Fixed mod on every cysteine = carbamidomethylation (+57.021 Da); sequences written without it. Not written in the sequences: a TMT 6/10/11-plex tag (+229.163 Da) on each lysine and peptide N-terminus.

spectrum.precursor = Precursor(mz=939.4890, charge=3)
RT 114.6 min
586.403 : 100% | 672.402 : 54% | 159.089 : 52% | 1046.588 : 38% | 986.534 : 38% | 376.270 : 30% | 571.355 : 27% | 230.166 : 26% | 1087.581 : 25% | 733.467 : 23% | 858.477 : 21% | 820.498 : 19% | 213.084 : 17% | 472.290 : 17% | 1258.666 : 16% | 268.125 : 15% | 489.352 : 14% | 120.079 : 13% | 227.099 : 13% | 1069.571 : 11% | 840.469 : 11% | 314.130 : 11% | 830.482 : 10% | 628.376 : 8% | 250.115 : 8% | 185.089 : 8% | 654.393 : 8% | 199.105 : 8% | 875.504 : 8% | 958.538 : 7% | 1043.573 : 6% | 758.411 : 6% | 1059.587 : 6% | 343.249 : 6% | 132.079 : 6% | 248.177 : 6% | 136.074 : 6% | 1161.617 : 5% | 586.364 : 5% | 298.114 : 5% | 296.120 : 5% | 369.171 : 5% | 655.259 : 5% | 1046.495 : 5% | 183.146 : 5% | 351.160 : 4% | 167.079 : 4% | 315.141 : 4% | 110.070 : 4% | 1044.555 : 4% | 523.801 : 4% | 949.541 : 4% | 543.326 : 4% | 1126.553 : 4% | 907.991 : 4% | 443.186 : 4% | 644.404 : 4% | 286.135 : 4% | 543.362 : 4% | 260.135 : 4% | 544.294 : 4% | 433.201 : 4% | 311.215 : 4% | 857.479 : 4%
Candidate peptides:
#1 LEVTWQTPSTWPDPESFPLK - 99%
Modifications: only the fixed ones
Molecular formula: C127[13C]8H200N26[15N]2O37
Share of listed intensity explained: 84%
Cleavages seen: 16 of 19
Protein match: Ciliary neurotrophic factor receptor subunit alpha (Cntfr, O88507)
Protein's organism: Mus musculus
Identified fragments:
376.270  y1
489.352  y2
586.403  y3
733.467  y4
820.498  y5
949.541  y6
1046.588  y7
523.801  y7 2+
1161.617  y8
1258.666  y9
343.249  b1
472.290  b2
571.355  b3
672.402  b4
858.477  b5
986.534  b6
1087.581  b7
654.393  b4-H2O
840.469  b5-H2O
1069.571  b7-H2O
543.362  a3
644.404  a4
830.482  a5
958.538  a6
1059.587  a7
167.079  internal PS-H2O
185.089  internal PS
199.105  internal TP
213.084  internal PD
227.099  internal PE
268.125  internal TPS-H2O
286.135  internal TPS
296.120  internal PES-H2O
314.130  internal PES
315.141  internal WQ
120.079  imm F
159.089  imm W
230.166  cleaved tag

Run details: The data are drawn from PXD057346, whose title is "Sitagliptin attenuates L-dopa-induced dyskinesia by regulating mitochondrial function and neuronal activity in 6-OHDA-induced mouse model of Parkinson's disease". Sample source (organism): Mus musculus. Striatal proteins digested on S-Trap with trypsin/LysC, TMT 11-plex labelled, pooled, high-pH reversed-phase fractionated into 24 fractions; nanoLC on C18 with Orbitrap Exploris 240 plus FAIMS Pro (CV -45/-60), HCD MS/MS. The sample: run type: fraction series; material: striatum; mixed conditions: vehicle + L-dopa and sitagliptin + L-dopa; fraction: fraction 11. Proteolytic enzyme: trypsin. Instrument used: Orbitrap Exploris 240. Fragmentation used: HCD.